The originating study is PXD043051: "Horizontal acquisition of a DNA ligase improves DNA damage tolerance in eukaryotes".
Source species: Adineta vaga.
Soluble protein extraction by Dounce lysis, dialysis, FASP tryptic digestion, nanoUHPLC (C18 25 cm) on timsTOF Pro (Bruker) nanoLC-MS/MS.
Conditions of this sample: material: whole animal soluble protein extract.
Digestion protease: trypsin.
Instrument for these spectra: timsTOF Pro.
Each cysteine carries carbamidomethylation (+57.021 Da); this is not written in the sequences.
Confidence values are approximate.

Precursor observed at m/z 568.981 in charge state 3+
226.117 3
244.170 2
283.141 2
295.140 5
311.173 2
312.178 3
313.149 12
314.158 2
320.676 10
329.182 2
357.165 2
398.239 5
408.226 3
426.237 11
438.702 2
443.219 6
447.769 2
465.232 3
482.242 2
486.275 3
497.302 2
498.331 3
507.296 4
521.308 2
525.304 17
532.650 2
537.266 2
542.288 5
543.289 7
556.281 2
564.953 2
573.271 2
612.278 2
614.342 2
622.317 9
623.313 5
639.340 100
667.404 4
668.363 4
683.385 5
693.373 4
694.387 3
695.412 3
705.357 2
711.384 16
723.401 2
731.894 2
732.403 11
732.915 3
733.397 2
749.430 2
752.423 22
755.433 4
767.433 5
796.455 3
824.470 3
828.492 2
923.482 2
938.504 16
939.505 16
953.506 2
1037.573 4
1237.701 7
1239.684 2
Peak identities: [(226.117, "internal-PQ"), (295.140, "internal-PQS-H2O"), (311.173, "internal-QSL-H2O"), (312.178, "y2"), (313.149, "internal-PQS"), (329.182, "internal-QSL"), (426.237, "internal-PQSL"), (443.219, "y3"), (465.232, "internal-PVMH"), (486.275, "internal-SLVW"), (525.304, "internal-PQSLV"), (537.266, "b5-H2O"), (542.288, "y4"), (622.317, "y5-NH3"), (639.340, "y5"), (668.363, "b6"), (711.384, "internal-PQSLVW"), (752.423, "y6"), (767.433, "b7"), (938.504, "y7"), (939.505, "y7 13C"), (953.506, "b8"), (1037.573, "y8")]
Sequences that fit:
#1 LEPQSLVWLPVMHR (prob. 0.99)
Modified residues: none
Calculated monoisotopic mass: 1703.9181 Da
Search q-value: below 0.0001
Neutral mass: 1703.921 Da
Residues the ladder does not order: L1-L6, H13-R14